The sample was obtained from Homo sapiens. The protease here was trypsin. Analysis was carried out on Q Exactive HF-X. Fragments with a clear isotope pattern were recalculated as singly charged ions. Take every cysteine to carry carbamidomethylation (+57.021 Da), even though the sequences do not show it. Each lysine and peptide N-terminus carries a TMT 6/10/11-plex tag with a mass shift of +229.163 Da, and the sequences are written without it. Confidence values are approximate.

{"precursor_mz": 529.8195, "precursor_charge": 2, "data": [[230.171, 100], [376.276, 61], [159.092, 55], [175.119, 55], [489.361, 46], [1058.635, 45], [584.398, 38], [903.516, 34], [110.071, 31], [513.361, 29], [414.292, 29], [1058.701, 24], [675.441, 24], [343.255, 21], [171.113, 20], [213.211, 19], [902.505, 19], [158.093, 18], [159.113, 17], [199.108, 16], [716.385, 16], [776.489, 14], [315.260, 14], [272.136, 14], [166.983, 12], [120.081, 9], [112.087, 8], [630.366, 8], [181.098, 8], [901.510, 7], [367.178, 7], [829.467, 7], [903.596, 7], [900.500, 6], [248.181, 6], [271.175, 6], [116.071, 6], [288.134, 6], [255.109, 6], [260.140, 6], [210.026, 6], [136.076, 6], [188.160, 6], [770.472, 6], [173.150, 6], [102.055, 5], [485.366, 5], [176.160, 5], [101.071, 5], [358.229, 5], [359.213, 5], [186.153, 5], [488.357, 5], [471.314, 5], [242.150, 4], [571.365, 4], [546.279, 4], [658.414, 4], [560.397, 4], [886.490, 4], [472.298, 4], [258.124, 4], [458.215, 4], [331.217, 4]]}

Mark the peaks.
R-17 immonium (112.087), y1-17 (158.093), W immonium (159.092), y1 (175.119), whole tag (230.171), int(AVA) (242.150), y2-17 (272.136), a1 (315.260), b1 (343.255), b2 (414.292), y3-17 (458.215), a3 (485.366), b3 (513.361), y4 (546.279), b4 (584.398), y6 (716.385), b5 (770.472), prec (1058.635)

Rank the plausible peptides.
{"LAVAWNR": "very high"}

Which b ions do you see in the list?
b1, b2, b3, b4 and b5.

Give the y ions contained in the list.
y1, y4 and y6.

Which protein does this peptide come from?
Transient receptor potential cation channel subfamily M member 2 (TRPM2, O94759), residues 458 to 464 (not unique: other genes encoding it, 1).

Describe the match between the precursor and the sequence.
m/z (calc) = 529.8191; error = +0.8 ppm.